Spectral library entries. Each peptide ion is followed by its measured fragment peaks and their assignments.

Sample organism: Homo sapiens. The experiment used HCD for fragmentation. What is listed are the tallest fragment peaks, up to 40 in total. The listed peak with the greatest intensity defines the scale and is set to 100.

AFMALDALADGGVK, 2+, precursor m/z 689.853
(120.080 67.5) (immonium F)
(129.102 13.6) (y1-H2O)
(130.086 8.0) (y1-NH3)
(147.112 14.9) (y1)
(175.089 13.6) (MA-CO internal)
(175.118 5.9)
(185.128 7.5) (AL internal)
(191.117 100.0) (a2)
(201.122 6.1)
(203.084 20.8) (MA internal)
(203.117 7.2)
(219.112 93.4) (b2)
(230.076 9.6) (DGG internal)
(245.128 7.4)
(251.120 6.6) (FM-CO internal)
(256.164 8.2) (ALA internal)
(274.120 5.9)
(279.113 9.6) (FM internal)
(287.174 6.8)
(290.148 5.9)
(300.153 15.8) (ALD internal)
(303.202 7.3) (y3)
(305.130 38.6)
(316.168 11.4) (MAL internal)
(350.151 63.7) (b3)
(360.222 68.7) (y4)
(371.190 7.7) (ALDA internal)
(378.144 7.8)
(393.193 7.7) (a4)
(418.214 10.5)
(421.188 22.2) (b4)
(475.250 26.7) (y5)
(489.250 7.9)
(546.285 44.7) (y6)
(659.369 35.6) (y7)
(730.406 56.4) (y8)
(845.432 70.2) (y9)
(958.516 43.3) (y10)
(1029.554 34.7) (y11)
(1160.597 12.0) (y12)
Confidence in the match: 0.99

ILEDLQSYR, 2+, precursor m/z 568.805
(110.073 1.4)
(120.082 2.2)
(129.104 5.1)
(136.077 1.5) (immonium Y)
(155.119 8.6)
(173.130 5.9)
(175.121 6.2) (y1)
(199.164 2.3)
(199.182 53.3) (a2)
(201.125 2.2)
(203.123 13.2)
(215.141 2.6) (LE-CO internal)
(227.178 23.9) (b2)
(231.118 6.1)
(243.136 7.1) (LE internal)
(250.990 4.2)
(272.973 2.1)
(294.955 4.2)
(319.116 1.4)
(338.185 4.5) (y2)
(358.164 2.6) (LED internal)
(425.218 10.7) (y3)
(445.238 1.4)
(471.248 1.5) (b4)
(553.279 11.9) (y4)
(564.283 7.8)
(649.329 1.6)
(665.331 7.2)
(666.362 22.5) (y5)
(746.421 1.6)
(753.415 1.4)
(764.355 1.4)
(781.392 32.2) (y6)
(794.376 9.6)
(892.425 6.8) (y7-H2O)
(893.412 4.6) (y7-NH3)
(907.462 18.6)
(910.435 100.0) (y7)
(1023.520 31.1) (y8)
(1038.493 1.7)
Confidence in the match: 0.99

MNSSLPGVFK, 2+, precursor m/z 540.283
(110.072 7.9)
(120.081 9.9) (immonium F)
(129.103 20.1) (y1-H2O)
(130.086 7.9) (y1-NH3)
(136.076 6.5)
(143.118 19.8)
(147.113 10.0) (y1)
(155.082 16.3) (PG internal)
(171.113 11.2)
(175.119 13.8)
(181.062 6.5)
(198.088 6.5)
(201.070 19.5)
(202.084 6.1) (NS internal)
(226.156 5.4)
(229.065 25.8) (b2-NH3)
(246.091 22.0) (b2)
(247.108 4.9)
(254.150 26.7) (PGV internal)
(270.146 7.2)
(276.172 8.7) (y2-H2O)
(284.010 8.6)
(294.182 27.6) (y2)
(316.097 4.8) (b3-NH3)
(322.189 20.3)
(367.109 8.1)
(373.225 13.4)
(385.119 8.3)
(401.220 13.9) (PGVF internal)
(419.230 7.7)
(435.274 6.2)
(450.273 4.9) (y4)
(506.310 6.8)
(529.316 12.4)
(547.326 100.0) (y5)
(660.408 14.9) (y6)
(747.445 16.0) (y7)
(834.476 26.5) (y8)
(931.498 4.7) (y9-NH3)
(948.519 9.7) (y9)
Confidence in the match: 0.99

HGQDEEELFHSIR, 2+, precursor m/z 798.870
(110.072 98.4) (immonium H)
(167.093 7.2) (a2)
(175.119 29.1) (y1)
(195.088 100.0) (b2)
(250.122 6.8)
(305.135 29.0) (b3-H2O)
(306.117 11.3) (b3-NH3)
(323.146 13.5) (b3)
(362.134 6.3)
(375.236 28.5) (y3)
(419.156 20.8)
(438.173 42.7) (b4)
(512.295 46.4) (y4)
(567.214 13.7) (b5)
(585.255 20.0)
(610.737 7.3)
(659.360 26.4) (y5)
(674.788 26.8)
(696.258 12.5) (b6)
(730.347 68.9) (y12++)
(772.446 24.5) (y6)
(780.498 14.4)
(781.361 43.8)
(789.872 69.7) (prec-H2O++)
(790.369 80.1) (prec-NH3++)
(825.306 18.9) (b7)
(901.493 22.8) (y7)
(938.389 21.5) (b8)
(1028.502 6.5)
(1030.535 34.5) (y8)
(1085.453 22.6) (b9)
(1159.578 45.7) (y9)
(1223.515 6.3)
(1274.603 54.0) (y10)
(1384.647 6.5) (y11-H2O)
(1385.649 7.4) (y11-NH3)
(1386.649 12.9)
(1402.654 56.3) (y11)
(1404.637 6.7) (b12-H2O)
(1459.678 63.3) (y12)
Confidence in the match: 0.99